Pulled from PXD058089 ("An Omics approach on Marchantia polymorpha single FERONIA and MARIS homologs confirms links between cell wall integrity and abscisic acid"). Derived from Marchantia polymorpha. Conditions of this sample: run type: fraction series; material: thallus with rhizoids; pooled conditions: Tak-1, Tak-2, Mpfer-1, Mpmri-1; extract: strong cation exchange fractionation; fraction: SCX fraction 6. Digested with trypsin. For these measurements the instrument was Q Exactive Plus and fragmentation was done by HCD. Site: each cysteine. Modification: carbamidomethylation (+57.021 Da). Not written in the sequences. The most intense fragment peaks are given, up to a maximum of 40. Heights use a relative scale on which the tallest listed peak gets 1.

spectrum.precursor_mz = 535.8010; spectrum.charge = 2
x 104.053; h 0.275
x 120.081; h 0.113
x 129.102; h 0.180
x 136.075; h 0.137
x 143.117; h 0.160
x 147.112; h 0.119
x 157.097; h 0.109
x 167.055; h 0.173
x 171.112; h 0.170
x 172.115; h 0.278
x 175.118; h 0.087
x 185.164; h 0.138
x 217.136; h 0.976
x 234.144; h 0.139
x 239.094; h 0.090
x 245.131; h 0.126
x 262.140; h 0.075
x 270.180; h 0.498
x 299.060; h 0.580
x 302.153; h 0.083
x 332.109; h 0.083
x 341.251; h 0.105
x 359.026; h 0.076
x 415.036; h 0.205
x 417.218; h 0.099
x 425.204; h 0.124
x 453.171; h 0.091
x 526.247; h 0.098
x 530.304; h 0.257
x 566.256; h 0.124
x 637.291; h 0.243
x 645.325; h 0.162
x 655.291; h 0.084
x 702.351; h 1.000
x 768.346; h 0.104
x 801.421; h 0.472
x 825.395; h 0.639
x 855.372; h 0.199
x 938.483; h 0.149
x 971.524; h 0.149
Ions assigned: y1 at 175.12, y4 at 417.22, y5 at 530.30, y6 at 645.33, y7 at 702.35, y8 at 801.42, y10 at 971.52, b2 at 157.10, b3 at 270.18, a2 at 129.10
Likeliest peptide: VGLVGDLANGR
Reliability: 99%
Modified residues: none
Chemical formula: C45H79N15O15
Theoretical neutral mass: 1069.5880 Da
Precursor error: -0.5 ppm
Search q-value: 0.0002
Source protein: aspartate carbamoyltransferase (AXG93_1275s1060, A0A176VPE6)
Protein positions: 241-251
Taxon: Marchantia polymorpha
Neutral mass: 1069.587 Da
Probably co-isolated: EHDALAISDEVYDK, charge 3, m/z 535.59; its peaks: y1 at 147.11, y2 at 262.14, y3 at 425.20, b4 at 453.17, b5 at 566.26, b6 at 637.29, y7 at 855.37